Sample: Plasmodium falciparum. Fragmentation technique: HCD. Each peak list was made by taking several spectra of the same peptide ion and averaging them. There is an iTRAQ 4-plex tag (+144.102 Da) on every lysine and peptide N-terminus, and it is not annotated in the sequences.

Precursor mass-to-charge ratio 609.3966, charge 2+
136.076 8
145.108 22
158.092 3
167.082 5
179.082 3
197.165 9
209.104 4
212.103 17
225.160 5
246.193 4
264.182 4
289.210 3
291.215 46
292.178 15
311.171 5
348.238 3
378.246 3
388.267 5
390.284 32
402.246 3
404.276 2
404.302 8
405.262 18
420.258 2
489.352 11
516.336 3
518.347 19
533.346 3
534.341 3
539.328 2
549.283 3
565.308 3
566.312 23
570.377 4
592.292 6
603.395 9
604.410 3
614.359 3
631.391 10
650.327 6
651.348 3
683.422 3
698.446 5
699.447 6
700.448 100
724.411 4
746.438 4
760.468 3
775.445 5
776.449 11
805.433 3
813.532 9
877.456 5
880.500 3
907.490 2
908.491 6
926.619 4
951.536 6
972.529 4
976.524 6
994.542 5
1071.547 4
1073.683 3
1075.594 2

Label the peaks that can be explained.
145.108: cleaved tag
212.103: internal-PN
264.182: a_1+
291.215: y_1+
292.178: b_1+
311.171: internal-PNV
390.284: y_2+
405.262: b_2+
489.352: y_3+
518.347: b_3+
603.395: y_4+
683.422: y_5-NH3+
700.448: y_5+
813.532: y_6+
926.619: y_7+

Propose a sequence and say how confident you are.
1) FIIPNVVK - 99%